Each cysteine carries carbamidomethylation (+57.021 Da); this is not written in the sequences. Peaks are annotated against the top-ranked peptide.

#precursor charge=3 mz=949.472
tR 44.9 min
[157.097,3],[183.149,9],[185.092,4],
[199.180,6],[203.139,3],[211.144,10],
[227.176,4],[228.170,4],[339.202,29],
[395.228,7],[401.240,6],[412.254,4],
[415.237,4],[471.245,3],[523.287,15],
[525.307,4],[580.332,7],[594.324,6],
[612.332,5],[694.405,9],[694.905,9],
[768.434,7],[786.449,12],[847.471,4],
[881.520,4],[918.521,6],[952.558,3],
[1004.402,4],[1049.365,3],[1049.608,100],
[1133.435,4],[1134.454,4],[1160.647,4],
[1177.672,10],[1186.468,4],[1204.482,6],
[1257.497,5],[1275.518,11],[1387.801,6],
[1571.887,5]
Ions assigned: 203.14 y2 +AI, 401.24 y4 +PT, 612.33 y6 +PN, 768.43 y7 +R, 881.52 y8 +L, 952.56 y9 +A, 1049.61 y10 +P, 525.31 y10^2, 1177.67 y11 +Q, 1387.80 y13 +PL, 694.41 y13^2, 1571.89 y15 +PS, 786.45 y15^2, 227.18 b2 +LL, 471.25 b4 +ED, 1004.40 b9, 1133.44 b10 +E, 1204.48 b11 +A, 1275.52 b12 +A, 594.32 y6-H2O, 1160.65 y11-NH3, 580.33 y11-H2O^2, 1186.47 b11-H2O, 1257.50 b12-H2O, 199.18 a2, 157.10 int. PS-CO, 183.15 int. PL-CO, 185.09 int. PS, 211.14 int. PL, 339.20 int. PLQ, 395.23 int. PSPL, 523.29 int. PSPLQ, 694.91 y13^2 M+1
Proposed peptide: LLEDSDSEDEAAPSPLQPALRPNPTAI
P(correct): 99%
PTMs: none | Chemical formula: C122H196N32O46 | Bonds covered: 15 of 26 | Protein match: Splicing factor YJU2 (YJU2, Q9BW85) | Protein positions: 207-233 | Observed mass: 2845.394 Da | Order taken from the database: E3-D4, S5-D9, P13-S14, P15-L16, P22-N23, P24-T25, A26-I27

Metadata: In terms of species, the sample is from Homo sapiens. Fragmentation mode: HCD.